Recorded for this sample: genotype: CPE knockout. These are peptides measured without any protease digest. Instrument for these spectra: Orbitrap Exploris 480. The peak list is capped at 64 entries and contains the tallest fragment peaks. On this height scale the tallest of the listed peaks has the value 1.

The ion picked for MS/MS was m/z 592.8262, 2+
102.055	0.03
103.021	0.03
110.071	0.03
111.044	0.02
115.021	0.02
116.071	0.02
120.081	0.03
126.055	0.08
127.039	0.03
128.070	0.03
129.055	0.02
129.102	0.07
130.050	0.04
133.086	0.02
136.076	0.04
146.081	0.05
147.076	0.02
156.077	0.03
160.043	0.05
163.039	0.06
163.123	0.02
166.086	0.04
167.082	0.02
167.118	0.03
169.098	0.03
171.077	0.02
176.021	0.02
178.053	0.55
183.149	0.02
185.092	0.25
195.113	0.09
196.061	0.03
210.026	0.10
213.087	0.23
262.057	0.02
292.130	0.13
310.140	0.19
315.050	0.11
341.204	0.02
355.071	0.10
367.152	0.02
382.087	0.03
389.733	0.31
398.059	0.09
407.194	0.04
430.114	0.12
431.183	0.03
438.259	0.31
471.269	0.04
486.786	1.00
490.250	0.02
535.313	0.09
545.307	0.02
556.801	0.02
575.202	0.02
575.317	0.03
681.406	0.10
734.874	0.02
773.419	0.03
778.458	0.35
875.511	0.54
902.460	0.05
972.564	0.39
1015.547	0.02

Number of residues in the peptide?
The peptide has 11 residues.

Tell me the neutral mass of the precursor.
From (m/z − 1.00728) × 2 we get 1183.638 Da.

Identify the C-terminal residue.
Arginine, written R.

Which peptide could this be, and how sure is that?
DPPPPPLPAER-(amid)
ID confidence: confident
Next best: none in contention

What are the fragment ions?
Imm-E	102.055
PP-CO internal	167.118
PA internal	169.098
a2	185.092
PP internal	195.113
b2	213.087
b3-H2O	292.130
b3	310.140
y6++	341.204
y7++	389.733
b4	407.194
y8++	438.259
y4	471.269
y9++	486.786
y10++	535.313
y6	681.406
y7	778.458
y8	875.511
y9	972.564

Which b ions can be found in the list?
b2, b3 and b4.

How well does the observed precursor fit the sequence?
The calculated m/z is 592.8248, so the error is +2.4 ppm.